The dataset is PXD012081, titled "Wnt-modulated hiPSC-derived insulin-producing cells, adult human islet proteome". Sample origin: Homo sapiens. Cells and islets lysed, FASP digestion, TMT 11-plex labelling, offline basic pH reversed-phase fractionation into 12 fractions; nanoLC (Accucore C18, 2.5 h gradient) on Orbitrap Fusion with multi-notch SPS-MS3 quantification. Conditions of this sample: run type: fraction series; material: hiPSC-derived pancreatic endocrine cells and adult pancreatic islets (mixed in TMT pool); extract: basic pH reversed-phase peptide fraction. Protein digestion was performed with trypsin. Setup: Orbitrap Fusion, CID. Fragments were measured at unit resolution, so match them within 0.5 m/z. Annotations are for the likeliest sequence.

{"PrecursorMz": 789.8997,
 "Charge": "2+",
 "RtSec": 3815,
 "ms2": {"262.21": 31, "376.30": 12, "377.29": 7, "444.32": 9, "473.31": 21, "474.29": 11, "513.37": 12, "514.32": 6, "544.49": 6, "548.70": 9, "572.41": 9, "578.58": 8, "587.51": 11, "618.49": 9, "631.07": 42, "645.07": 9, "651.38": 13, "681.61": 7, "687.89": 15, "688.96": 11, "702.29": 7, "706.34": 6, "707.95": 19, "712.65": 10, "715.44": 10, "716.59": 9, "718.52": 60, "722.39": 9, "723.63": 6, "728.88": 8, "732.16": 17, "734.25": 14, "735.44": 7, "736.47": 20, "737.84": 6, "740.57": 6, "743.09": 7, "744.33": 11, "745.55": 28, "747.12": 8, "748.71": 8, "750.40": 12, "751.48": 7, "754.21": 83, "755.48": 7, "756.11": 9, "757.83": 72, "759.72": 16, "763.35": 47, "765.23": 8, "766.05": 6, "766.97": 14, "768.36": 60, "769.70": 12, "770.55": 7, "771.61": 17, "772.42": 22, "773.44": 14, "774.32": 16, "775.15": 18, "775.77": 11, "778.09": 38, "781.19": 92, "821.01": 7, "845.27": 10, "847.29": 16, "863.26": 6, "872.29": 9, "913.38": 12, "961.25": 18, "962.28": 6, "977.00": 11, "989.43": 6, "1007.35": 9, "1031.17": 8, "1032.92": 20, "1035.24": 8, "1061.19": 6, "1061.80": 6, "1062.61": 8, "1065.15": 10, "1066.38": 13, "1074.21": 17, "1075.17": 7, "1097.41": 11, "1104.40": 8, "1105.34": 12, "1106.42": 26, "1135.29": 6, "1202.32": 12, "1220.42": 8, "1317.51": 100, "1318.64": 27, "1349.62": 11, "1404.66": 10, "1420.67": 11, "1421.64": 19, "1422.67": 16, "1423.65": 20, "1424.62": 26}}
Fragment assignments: 262.21 (y2 +SR); 732.16 (y6); 845.27 (y7 +L); 734.25 (b4); 847.29 (b5 +L); 961.25 (b6 +N); 1202.32 (b8 +IQ); 1317.51 (b9 +D); 1404.66 (b10 +S); 706.34 (a4); 781.19 (p-H2O++); 735.44 (b4 iso1); 962.28 (b6 iso1); 1318.64 (b9 iso1)
Top candidate: [TMT6plex]-GTC[Carbamidomethyl]WLNIQDSR
Reliability: firm
Runners-up: n/a
Formula: C64[13C]4H108N19[15N]O21S
Theoretical neutral mass: 1577.7823 Da
Matched intensity: 22%
Bond coverage: 6 of 10
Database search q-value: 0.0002
Taxon: Homo sapiens
Precursor neutral mass: 1577.785 Da
Order taken from the database: G1-W4, I7-Q8